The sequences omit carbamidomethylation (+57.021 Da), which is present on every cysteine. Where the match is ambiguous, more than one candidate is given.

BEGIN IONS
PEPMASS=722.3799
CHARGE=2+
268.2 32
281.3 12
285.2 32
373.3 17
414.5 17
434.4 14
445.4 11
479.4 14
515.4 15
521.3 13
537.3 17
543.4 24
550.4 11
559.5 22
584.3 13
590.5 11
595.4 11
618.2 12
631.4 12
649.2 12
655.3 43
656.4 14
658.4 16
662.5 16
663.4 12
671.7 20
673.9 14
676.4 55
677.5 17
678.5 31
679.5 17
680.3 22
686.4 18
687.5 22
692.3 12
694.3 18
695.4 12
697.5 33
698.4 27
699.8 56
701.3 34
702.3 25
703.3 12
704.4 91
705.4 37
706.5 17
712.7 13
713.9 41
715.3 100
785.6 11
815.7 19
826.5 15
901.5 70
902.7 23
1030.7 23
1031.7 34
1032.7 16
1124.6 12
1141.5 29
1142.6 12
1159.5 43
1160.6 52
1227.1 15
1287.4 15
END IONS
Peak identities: 521.3 = y(5), 618.2 = y(6), 715.3 = y(7), 901.5 = y(9), 1159.5 = y(11), 658.4 = y(12)²⁺, 285.2 = b(2), 543.4 = b(4), 826.5 = b(7), 268.2 = b(2)-NH3, 713.9 = precursor-H2O²⁺
What it could be:
1. KREESVPPSSTAR, probability 0.99
Mods: none
Elemental formula: C59H102N20O22
Calculated mass: 1442.7478 Da
Precursor mass error: -1.7 ppm
Explained intensity: 26%
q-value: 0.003
Protein: GTP-binding protein 4 (Gtpbp4, Q99ME9)
Position in protein: 554-566
Organism: Mus musculus
Measured neutral mass: 1442.745 Da

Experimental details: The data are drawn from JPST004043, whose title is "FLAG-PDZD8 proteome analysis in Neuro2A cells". The sample is from Mus musculus. Recorded for this sample: strain: Neuro2A; material: anti-FLAG immunoprecipitate from whole cell extract; extract: anti-FLAG affinity purification, SDS-PAGE. Digestion was done with trypsin. Measurements were performed with LTQ Orbitrap as the instrument. Fragment m/z values are accurate only to about 0.5.